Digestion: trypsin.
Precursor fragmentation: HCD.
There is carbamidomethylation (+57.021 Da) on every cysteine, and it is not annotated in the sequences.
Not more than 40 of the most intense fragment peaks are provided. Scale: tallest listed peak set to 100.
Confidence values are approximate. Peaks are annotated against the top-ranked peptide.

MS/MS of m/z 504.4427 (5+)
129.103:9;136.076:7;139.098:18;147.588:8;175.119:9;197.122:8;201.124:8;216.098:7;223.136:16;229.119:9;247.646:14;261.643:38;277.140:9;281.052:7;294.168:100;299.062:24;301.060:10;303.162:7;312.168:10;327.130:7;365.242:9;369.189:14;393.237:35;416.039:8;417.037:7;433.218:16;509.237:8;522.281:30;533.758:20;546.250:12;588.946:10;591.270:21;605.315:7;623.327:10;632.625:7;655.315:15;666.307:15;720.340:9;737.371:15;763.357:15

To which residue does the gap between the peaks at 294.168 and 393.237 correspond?
For a gap of 99.069, the match is valine (V), with residue mass 99.068.

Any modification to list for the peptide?
None.

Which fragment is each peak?
Y immonium 136.076; b2(2+) 147.588; y1 175.119; b3(2+) 197.122; int(VE-28) 201.124; int(TN) 216.098; y3(2+) 223.136; int(VE) 229.119; b4(2+) 261.643; b2-17 277.140; b2 294.168; b5-18(2+) 303.162; b5(2+) 312.168; a3 365.242; b6(2+) 369.189; b3 393.237; b7(2+) 433.218; y12(3+) 509.237; b4 522.281; y8(2+) 533.758; y9(2+) 591.270; b5-18 605.315; b5 623.327; y15(3+) 632.625; y10(2+) 655.315; y16(3+) 666.307; b6-17 720.340; b6 737.371; y12(2+) 763.357

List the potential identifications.
#1 RHVETNQQSEKDNNTYENRR, secure, 99%